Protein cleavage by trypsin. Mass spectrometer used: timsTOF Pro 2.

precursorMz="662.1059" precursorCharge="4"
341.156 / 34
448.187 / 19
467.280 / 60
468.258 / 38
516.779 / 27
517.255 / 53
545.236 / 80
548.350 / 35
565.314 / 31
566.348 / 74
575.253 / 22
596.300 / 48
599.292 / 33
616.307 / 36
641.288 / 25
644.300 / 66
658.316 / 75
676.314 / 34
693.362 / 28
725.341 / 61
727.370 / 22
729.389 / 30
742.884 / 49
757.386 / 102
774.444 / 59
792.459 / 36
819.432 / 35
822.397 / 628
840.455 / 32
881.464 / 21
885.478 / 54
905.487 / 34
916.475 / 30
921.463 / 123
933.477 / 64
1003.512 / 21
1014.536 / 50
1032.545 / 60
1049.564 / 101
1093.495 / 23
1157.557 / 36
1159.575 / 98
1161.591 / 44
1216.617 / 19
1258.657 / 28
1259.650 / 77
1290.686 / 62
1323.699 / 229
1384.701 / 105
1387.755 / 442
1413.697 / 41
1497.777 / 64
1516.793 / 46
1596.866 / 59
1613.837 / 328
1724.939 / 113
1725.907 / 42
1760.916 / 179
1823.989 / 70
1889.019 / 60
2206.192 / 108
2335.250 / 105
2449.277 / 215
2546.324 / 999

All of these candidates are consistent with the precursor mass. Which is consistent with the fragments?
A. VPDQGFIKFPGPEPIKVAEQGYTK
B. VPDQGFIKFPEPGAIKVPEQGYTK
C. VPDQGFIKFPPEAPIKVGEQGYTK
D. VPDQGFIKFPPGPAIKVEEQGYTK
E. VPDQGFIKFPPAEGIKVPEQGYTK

VPDQGFIKFPEPGAIKVPEQGYTK, choice B.

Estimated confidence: 0.99
Ions assigned:
mz,ion
2546.324,y23
822.397,y7
1387.755,y13
1613.837,y15
2449.277,y22
1760.916,y16
921.463,y8
1724.939,b16
2206.192,y20
757.386,b7
1049.564,y9
545.236,internal-PDQGF
658.316,internal-PDQGFI
1823.989,b17
644.300,b6
1290.686,y12
725.341,y6
1032.545,b9
1889.019,y17
1596.866,b15
885.478,b8
1014.536,b9-H2O
596.300,y5
1516.793,y14
616.307,a6
565.314,b10 2+
729.389,a7
1258.657,b11
516.779,b9 2+
1216.617,y22-NH3 2+